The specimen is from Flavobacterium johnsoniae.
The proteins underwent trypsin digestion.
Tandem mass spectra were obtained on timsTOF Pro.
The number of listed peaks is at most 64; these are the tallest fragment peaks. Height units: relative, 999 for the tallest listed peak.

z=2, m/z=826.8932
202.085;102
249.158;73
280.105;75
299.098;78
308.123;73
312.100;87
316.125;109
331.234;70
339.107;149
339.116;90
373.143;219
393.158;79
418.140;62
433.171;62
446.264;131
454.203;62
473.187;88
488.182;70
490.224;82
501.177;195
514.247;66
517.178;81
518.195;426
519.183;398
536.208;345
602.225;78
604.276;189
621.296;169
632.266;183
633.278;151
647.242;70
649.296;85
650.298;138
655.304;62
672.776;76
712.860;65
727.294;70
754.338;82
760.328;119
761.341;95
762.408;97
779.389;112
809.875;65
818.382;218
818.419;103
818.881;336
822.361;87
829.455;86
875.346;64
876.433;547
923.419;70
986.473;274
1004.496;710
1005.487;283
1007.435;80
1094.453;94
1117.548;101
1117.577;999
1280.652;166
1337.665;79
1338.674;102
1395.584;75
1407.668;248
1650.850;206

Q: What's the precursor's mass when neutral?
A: The expression (m/z − 1.00728) × 2 evaluates to 1651.772 Da.

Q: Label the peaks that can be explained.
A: [(202.085, "NS internal"), (299.098, "b4-NH3"), (308.123, "SGY internal"), (316.125, "b4"), (331.234, "y3"), (373.143, "b5"), (446.264, "y4"), (518.195, "b6-H2O"), (519.183, "b6-NH3"), (536.208, "b6"), (632.266, "b7-NH3"), (649.296, "b7"), (712.860, "y13 2+"), (760.328, "b8-NH3"), (818.382, "parent-NH3 2+"), (818.881, "parent-NH3 2+ M+1"), (875.346, "b9-NH3"), (876.433, "y8"), (986.473, "y9-H2O"), (1004.496, "y9"), (1094.453, "b11"), (1117.577, "y10"), (1280.652, "y11"), (1337.665, "y12"), (1338.674, "y12 M+1"), (1407.668, "y13-NH3")]

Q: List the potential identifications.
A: GGNSGYIQDSDLDAIK
Chance of being right: 0.99

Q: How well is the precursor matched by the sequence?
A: Referenced to the computed m/z of 826.8917, the error is +1.8 ppm.

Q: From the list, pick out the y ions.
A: y3, y4, y8, y9, y10, y11, y12 and y13.